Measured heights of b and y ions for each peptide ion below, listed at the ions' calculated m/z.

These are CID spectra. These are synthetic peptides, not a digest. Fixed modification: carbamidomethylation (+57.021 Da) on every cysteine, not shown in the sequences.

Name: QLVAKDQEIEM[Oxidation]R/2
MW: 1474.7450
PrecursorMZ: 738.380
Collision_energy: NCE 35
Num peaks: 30
242.150 8 b2
322.154 26 y2
328.192 1 b6^2+
341.218 21 b3
392.222 1 b7^2+
411.195 1 y6^2+
412.255 7 b4
451.197 18 y3
513.285 2 b9^2+
532.756 19 y8^2+
540.350 4 b5
564.281 23 y4
568.274 30 y9^2+
577.806 17 b10^2+
617.808 50 y10^2+
651.324 5 b11^2+
655.377 16 b6
674.350 12 y11^2+
693.324 17 y5
783.436 3 b7
821.382 51 y6
912.479 7 b8
936.409 100 y7
1025.563 8 b9
1064.504 33 y8
1135.541 50 y9
1154.605 18 b10
1234.610 20 y10
1301.641 5 b11
1347.694 1 y11

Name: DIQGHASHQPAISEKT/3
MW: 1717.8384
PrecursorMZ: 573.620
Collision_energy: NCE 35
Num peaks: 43
229.118 4 b2
248.160 2 y2
276.132 1 b5^2+
311.651 1 b6^2+
324.682 1 y6^2+
355.167 1 b7^2+
357.177 2 b3
373.208 15 y7^2+
377.203 1 y3
423.696 8 b8^2+
437.237 1 y8^2+
464.235 8 y4
487.726 100 b9^2+
505.767 2 y9^2+
536.252 4 b10^2+
549.283 4 y10^2+
551.257 3 b5
577.319 1 y5
584.801 2 y11^2+
622.294 6 b6
628.313 19 b12^2+
648.356 3 y6
653.331 4 y12^2+
671.829 6 b13^2+
681.842 31 y13^2+
709.326 3 b7
736.350 33 b14^2+
745.409 69 y7
745.871 69 y14^2+
800.397 16 b15^2+
802.413 1 y15^2+
846.385 15 b8
873.468 2 y8
974.444 13 b9
1010.527 1 y9
1071.497 1 b10
1097.559 1 y10
1142.534 1 b11
1168.596 1 y11
1255.618 1 b12
1305.655 1 y12
1342.650 1 b13
1471.692 1 b14

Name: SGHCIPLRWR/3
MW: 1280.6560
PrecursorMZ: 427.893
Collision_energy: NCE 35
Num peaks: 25
145.061 2 b2
175.119 3 y1
181.103 1 y2^2+
259.153 1 y3^2+
278.121 1 b5^2+
282.120 12 b3
315.695 2 y4^2+
326.647 2 b6^2+
361.198 3 y2
364.222 22 y5^2+
383.189 3 b7^2+
420.764 22 y6^2+
442.150 4 b4
461.240 3 b8^2+
500.779 100 y7^2+
517.299 10 y3
554.279 3 b9^2+
555.234 5 b5
569.309 27 y8^2+
597.819 6 y9^2+
630.383 1 y4
652.287 1 b6
727.436 3 y5
840.520 1 y6
921.472 1 b8

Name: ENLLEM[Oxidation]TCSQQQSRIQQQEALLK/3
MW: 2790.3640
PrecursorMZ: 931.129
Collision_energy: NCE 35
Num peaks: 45
260.197 1 y2
287.184 1 y5^2+
357.177 6 b3
373.281 2 y3
415.243 1 y7^2+
444.318 2 y4
470.261 4 b4
479.272 1 y8^2+
535.814 2 y9^2+
573.361 2 y5
599.304 3 b5
613.864 8 y10^2+
657.380 14 y11^2+
701.419 5 y6
721.410 13 y12^2+
746.339 3 b6
785.439 19 y13^2+
829.478 11 y7
847.387 5 b7
849.468 22 y14^2+
861.383 3 b14^2+
892.984 31 y15^2+
917.925 3 b15^2+
957.536 9 y8
973.000 36 y16^2+
1023.523 50 y17^2+
1045.983 1 b17^2+
1070.620 5 y9
1094.449 1 b9
1097.041 77 y18^2+
1110.013 3 b18^2+
1161.562 100 y19^2+
1174.534 2 b19^2+
1218.104 41 y20^2+
1222.508 2 b10
1266.594 4 b21^2+
1274.646 10 y21^2+
1313.754 1 y11
1323.136 1 b22^2+
1331.668 1 y22^2+
1350.566 2 b11
1441.812 1 y12
1478.625 2 b12
1834.842 1 b15
1944.992 1 y16

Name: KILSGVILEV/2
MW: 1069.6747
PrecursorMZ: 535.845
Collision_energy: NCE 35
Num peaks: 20
242.186 3 b2
247.129 20 y2
250.166 1 b5^2+
355.270 20 b3
356.242 8 b7^2+
360.213 29 y3
412.784 11 b8^2+
442.302 9 b4
473.297 44 y4
477.305 100 b9^2+
499.324 9 b5
572.365 3 y5
598.392 55 b6
629.387 5 y6
711.476 51 b7
716.419 21 y7
824.560 82 b8
829.503 6 y8
942.587 1 y9
953.603 43 b9

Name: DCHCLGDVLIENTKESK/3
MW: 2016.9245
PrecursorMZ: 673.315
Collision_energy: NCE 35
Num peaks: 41
234.145 36 y2
246.145 1 y4^2+
276.065 9 b2
296.669 1 y5^2+
343.623 2 b5^2+
353.690 4 y6^2+
363.187 12 y3
413.124 13 b3
418.211 14 y7^2+
429.647 3 b7^2+
474.753 23 y8^2+
479.181 24 b8^2+
491.282 8 y4
531.295 24 y9^2+
535.723 21 b9^2+
573.154 15 b4
580.830 33 y10^2+
592.265 12 b10^2+
592.330 12 y5
638.343 12 y11^2+
686.238 8 b5
706.373 41 y6
713.808 4 b12^2+
723.396 20 y13^2+
743.260 8 b6
803.411 66 y14^2+
828.379 11 b14^2+
835.416 98 y7
858.287 29 b7
871.941 100 y15^2+
892.901 96 b15^2+
936.417 4 b16^2+
948.500 65 y8
957.355 54 b8
1061.584 11 y9
1070.439 37 b9
1160.652 3 y10
1183.523 9 b10
1312.566 6 b11
1426.609 2 b12
1445.785 1 y13

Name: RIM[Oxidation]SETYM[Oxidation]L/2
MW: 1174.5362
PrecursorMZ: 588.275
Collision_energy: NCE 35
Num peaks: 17
270.192 1 b2
279.137 14 y2
317.155 1 b5^2+
367.679 1 b6^2+
417.228 5 b3
442.201 6 y3
449.210 5 b7^2+
504.260 3 b4
522.728 100 b8^2+
543.248 8 y4
633.302 10 b5
672.291 1 y5
734.350 8 b6
759.323 3 y6
897.413 31 b7
906.358 1 y7
1044.449 7 b8

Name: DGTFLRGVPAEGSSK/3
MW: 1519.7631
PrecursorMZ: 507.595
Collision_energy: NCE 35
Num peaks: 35
147.113 1 y1
173.056 1 b2
234.145 1 y2
254.124 1 y5^2+
274.103 2 b3
321.177 1 y3
338.169 82 y7^2+
374.193 1 b7^2+
378.198 2 y4
387.703 1 y8^2+
416.214 2 y9^2+
421.172 1 b4
423.727 56 b8^2+
472.253 3 b9^2+
494.265 2 y10^2+
507.241 1 y5
507.772 1 b10^2+
534.256 1 b5
550.807 6 y11^2+
572.293 1 b11^2+
578.278 3 y6
600.804 1 b12^2+
624.341 8 y12^2+
644.320 1 b13^2+
674.865 3 y13^2+
675.331 100 y7
687.836 1 b14^2+
690.357 1 b6
703.375 1 y14^2+
747.378 1 b7
774.399 1 y8
831.421 1 y9
846.447 17 b8
987.522 1 y10
1014.537 1 b10

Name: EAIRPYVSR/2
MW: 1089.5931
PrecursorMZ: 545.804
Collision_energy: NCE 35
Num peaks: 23
175.119 19 y1
201.087 4 b2
262.151 7 y2
284.166 1 b5^2+
311.171 4 y5^2+
314.171 4 b3
361.219 5 y3
365.698 1 b6^2+
389.222 5 y6^2+
415.232 2 b7^2+
445.764 5 y7^2+
458.748 1 b8^2+
470.272 22 b4
481.283 100 y8^2+
524.283 14 y4
567.325 1 b5
621.336 87 y5
730.388 7 b6
777.437 1 y6
829.457 17 b7
890.521 2 y7
916.489 24 b8
961.558 1 y8

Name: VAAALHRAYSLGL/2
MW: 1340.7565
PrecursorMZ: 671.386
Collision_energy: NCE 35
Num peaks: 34
189.123 1 y2
242.150 5 b3
282.169 1 b6^2+
302.207 4 y3
313.187 7 b4
360.219 3 b7^2+
389.239 9 y4
390.224 1 y7^2+
395.738 10 b8^2+
426.271 9 b5
458.754 4 y8^2+
477.269 24 b9^2+
515.296 3 y9^2+
520.785 61 b10^2+
550.814 11 y10^2+
552.303 7 y5
563.330 51 b6
577.327 51 b11^2+
586.333 22 y11^2+
605.838 100 b12^2+
621.851 16 y12^2+
623.340 5 y6
719.431 16 b7
779.441 37 y7
790.468 21 b8
916.500 73 y8
953.532 50 b9
1029.584 24 y9
1040.564 6 b10
1100.621 8 y10
1153.648 3 b11
1171.658 5 y11
1210.669 1 b12
1242.695 1 y12

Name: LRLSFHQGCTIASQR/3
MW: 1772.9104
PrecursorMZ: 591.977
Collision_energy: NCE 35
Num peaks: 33
175.119 6 y1
192.142 1 b3^2+
231.127 1 y4^2+
270.192 4 b2
303.178 6 y2
309.192 3 b5^2+
338.193 4 y6^2+
377.722 12 b6^2+
383.277 4 b3
390.210 26 y3
418.208 5 y7^2+
441.751 36 b7^2+
461.247 30 y4
470.262 23 b8^2+
470.309 23 b4
510.748 14 y9^2+
550.277 20 b9^2+
574.331 100 y5
617.377 14 b5
652.812 5 y11^2+
657.343 31 b11^2+
675.378 18 y6
696.328 4 y12^2+
736.377 4 b13^2+
752.870 5 y13^2+
754.436 38 b6
800.407 8 b14^2+
835.409 11 y7
882.494 4 b7
892.431 33 y8
939.516 3 b8
1020.489 10 y9
1099.547 1 b9